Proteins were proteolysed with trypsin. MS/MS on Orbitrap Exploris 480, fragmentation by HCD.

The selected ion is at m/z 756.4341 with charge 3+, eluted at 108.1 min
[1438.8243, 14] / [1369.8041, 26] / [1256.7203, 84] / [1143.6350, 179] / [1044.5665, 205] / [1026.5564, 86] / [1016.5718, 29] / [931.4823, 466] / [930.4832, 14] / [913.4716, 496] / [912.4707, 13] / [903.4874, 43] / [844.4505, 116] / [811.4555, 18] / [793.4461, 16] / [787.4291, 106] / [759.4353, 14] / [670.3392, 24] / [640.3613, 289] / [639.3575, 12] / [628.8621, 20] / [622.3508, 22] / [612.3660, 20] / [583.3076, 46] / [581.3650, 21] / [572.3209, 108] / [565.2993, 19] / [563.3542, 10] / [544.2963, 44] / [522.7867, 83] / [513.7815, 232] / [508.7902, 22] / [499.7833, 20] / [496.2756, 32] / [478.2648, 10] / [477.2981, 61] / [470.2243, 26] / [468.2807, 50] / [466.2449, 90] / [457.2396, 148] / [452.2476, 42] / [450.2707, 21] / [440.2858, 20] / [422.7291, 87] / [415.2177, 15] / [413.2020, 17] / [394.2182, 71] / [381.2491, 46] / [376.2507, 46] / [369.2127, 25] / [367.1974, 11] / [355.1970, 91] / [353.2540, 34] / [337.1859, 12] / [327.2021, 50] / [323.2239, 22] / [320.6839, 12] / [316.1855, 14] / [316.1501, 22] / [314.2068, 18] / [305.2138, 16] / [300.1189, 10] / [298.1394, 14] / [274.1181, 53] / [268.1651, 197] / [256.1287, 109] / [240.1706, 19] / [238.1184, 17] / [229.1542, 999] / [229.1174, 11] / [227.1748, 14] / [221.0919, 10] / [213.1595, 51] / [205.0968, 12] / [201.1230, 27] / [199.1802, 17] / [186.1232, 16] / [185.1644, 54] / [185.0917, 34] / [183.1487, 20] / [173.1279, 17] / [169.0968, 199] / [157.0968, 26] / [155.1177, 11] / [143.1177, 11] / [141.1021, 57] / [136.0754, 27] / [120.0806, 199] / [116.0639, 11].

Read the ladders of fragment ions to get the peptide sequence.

The precursor is at m/z 756.4341, its charge is 3+, and its neutral mass is 2266.280 Da.

Start at 19.018 (water plus a proton) and follow the y series from the C-terminus:
y2 229.1542: +210.1364 = a mass that would fit L/I + P
y3 316.1855: +87.0313 = S
y5 544.2963: +228.1108 = a mass that would fit D + L/I, or E + V, or M + P
y ion 811.4555: +267.1592 = a gap, left open
Beyond the last y ion, up to the whole peptide (MH+): 1455.83 = a gap, left open

b series from the N-terminal end, starting value H+ (1.007):
b1 376.2507: +375.2434 = A with the terminal +304.21
b2 477.2981: +101.0474 = T
b3 640.3613: +163.0632 = Y
b4 787.4291: +147.0678 = F
b5 844.4505: +57.0214 = G
b6 931.4823: +87.0318 = S
b7 1044.5665: +113.0842 = L/I
b8 1143.6350: +99.0685 = V
b9 1256.7203: +113.0853 = L/I
b10 1369.8041: +113.0838 = L/I

From b 1369.8041, y 811.4555 and the neutral mass: 87.04 = S

Together the steps give (+304.21)-ATYFGSLVLLS<gap 267.1592><gap 228.1108>S<gap 210.1364>, with each open stretch written as its mass. Each L may be isoleucine.

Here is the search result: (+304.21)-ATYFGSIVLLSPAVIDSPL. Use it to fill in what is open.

The gap of 267.1592 is PAV, calculated 267.158.
The gap of 228.1108 is ID, calculated 228.111.
The gap of 210.1364 is PL, calculated 210.137.
Peptide mass: 2266.279 Da (calculated).

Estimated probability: 99%
Fragment assignments:
120.0806	Imm-F
136.0754	Imm-Y
141.1021	PA-28 internal
157.0968	SP-28 internal
169.0968	PA internal
173.1279	SI-28 internal
185.0917	SP internal
185.1644	IV-28 internal
199.1802	LL-28 internal
201.1230	SI internal
205.0968	FG internal
213.1595	IV internal
227.1748	LL internal
229.1174	ID internal
229.1542	y2
238.1184	SPA-18 internal
256.1287	SPA internal
268.1651	PAV internal
298.1394	IDS-18 internal
300.1189	DSP internal
305.2138	whole tag
314.2068	LLS internal
316.1501	IDS internal
316.1855	y3
355.1970	SPAV internal
369.2127	LSPA internal
376.2507	b1
381.2491	PAVI internal
413.2020	y4-18
415.2177	VIDS internal
477.2981	b2
496.2756	PAVID internal
544.2963	y5
583.3076	PAVIDS internal
612.3660	a3
622.3508	b3-18
640.3613	b3
759.4353	a4
787.4291	b4
793.4461	y8-18
811.4555	y8
844.4505	b5
903.4874	a6
913.4716	b6-18
931.4823	b6
1016.5718	a7
1026.5564	b7-18
1044.5665	b7
1143.6350	b8
1256.7203	b9
1369.8041	b10
1438.8243	b11-18